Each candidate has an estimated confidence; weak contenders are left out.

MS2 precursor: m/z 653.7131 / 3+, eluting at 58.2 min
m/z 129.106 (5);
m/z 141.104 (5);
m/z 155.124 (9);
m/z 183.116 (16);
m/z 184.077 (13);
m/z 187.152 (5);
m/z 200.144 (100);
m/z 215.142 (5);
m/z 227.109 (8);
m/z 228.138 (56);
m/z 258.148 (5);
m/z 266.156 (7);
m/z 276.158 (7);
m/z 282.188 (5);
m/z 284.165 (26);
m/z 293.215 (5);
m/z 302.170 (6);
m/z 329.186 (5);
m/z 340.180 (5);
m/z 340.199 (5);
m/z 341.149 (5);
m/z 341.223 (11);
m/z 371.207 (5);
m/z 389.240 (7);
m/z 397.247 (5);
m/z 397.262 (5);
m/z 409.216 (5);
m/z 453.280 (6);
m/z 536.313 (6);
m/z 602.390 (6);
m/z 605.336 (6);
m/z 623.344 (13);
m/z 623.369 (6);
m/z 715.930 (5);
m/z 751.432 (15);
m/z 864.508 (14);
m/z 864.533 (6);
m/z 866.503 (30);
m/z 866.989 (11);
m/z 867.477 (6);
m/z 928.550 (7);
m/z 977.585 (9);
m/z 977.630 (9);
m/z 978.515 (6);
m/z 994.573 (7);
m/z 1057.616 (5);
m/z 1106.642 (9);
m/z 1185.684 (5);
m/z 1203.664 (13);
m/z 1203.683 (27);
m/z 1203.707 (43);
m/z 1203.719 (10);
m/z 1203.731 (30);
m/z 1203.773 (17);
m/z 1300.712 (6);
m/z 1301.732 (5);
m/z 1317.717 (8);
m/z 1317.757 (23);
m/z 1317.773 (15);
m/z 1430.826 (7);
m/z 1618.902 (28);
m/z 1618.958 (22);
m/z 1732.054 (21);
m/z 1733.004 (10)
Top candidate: NILSTINPELLKSFLEK
Conf.: 99%
Could also be: none close
PTMs: none
Theoretical neutral mass: 1958.1088 Da
Intensity explained: 61%
Bond coverage: 13 of 16
Annotation:
276.158	y2
389.240	y3
536.313	y4
623.344	y5
751.432	y6
864.508	y7
977.585	y8
1106.642	y9
1203.707	y10
1317.757	y11
1430.826	y12
715.930	y12^2
1618.902	y14
1732.054	y15
866.503	y15^2
228.138	b2
341.223	b3
129.106	y1-H2O
258.148	y2-H2O
605.336	y5-H2O
1185.684	y10-H2O
1300.712	y11-NH3
200.144	a2
215.142	internal-TI
227.109	internal-PE
284.165	internal-LST-H2O
302.170	internal-LST
329.186	internal-TIN
341.149	internal-NPE
453.280	internal-PELL
1301.732	y11-NH3+i

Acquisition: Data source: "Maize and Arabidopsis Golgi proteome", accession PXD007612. The study's record names Arabidopsis thaliana and Zea mays. Protease: trypsin. Source instrument: TripleTOF 5600.